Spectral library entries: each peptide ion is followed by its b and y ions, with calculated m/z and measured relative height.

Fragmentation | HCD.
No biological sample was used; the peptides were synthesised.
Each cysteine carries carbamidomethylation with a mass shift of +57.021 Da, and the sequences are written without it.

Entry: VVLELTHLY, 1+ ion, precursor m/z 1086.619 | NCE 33
199.144[20] b_2
295.165[7] y_2
312.228[16] b_3
432.224[100] y_3
441.271[42] b_4
533.272[52] y_4
554.355[26] b_5
646.356[24] y_5
655.403[39] b_6
775.398[12] y_6
792.461[100] b_7
888.483[12] y_7
905.545[100] b_8

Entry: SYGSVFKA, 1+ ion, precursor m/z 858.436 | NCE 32
218.150[76] y_2
251.103[52] b_2
308.124[48] b_3
365.218[100] y_3
395.156[72] b_4
464.287[14] y_4
494.225[34] b_5
551.319[9] y_5
608.340[26] y_6
641.293[10] b_6
769.388[11] b_7
771.404[8] y_7

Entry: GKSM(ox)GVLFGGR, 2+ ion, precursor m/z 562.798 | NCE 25
175.119[4] y_1
186.124[79] b_2
232.140[2] y_2
273.156[10] b_3
289.162[20] y_3
420.191[8] b_4
426.723[1] y_8++
436.230[27] y_4
470.239[17] y_9++
477.213[2] b_5
534.287[13] y_10++
549.314[44] y_5
576.281[17] b_6
648.383[9] y_6
689.365[12] b_7
705.404[42] y_7
836.433[8] b_8
852.440[20] y_8
893.455[2] b_9
939.472[100] y_9
950.476[1] b_10

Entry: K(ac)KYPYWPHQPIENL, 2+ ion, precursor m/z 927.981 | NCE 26
299.208[84] b_2
462.271[87] b_3
585.324[58] y_5
740.890[20] b_11++
805.412[21] b_12++
862.433[48] b_13++
908.466[71] b_6
947.495[100] y_8
1133.574[17] y_9
1142.578[15] b_8
1270.637[62] b_9
1393.690[93] y_11
1480.774[12] b_11
1556.753[52] y_12

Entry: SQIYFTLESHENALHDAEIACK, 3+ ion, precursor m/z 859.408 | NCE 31
147.113[6] y_1
216.098[100] b_2
307.143[20] y_2
329.182[30] b_3
378.181[20] y_3
472.219[2] y_8++
491.265[11] y_4
492.245[3] b_4
620.307[7] y_5
639.314[3] b_5
691.344[13] y_6
754.352[11] y_13++
797.868[21] y_14++
806.371[13] y_7
862.389[13] y_15++
918.931[9] y_16++
943.430[18] y_8
969.455[29] y_17++
1042.989[35] y_18++
1043.479[17] b_18++
1056.514[8] y_9
1124.521[44] y_19++
1127.551[5] y_10
1181.063[17] y_20++
1241.594[9] y_11
1370.637[9] y_12
1507.696[5] y_13
1594.728[7] y_14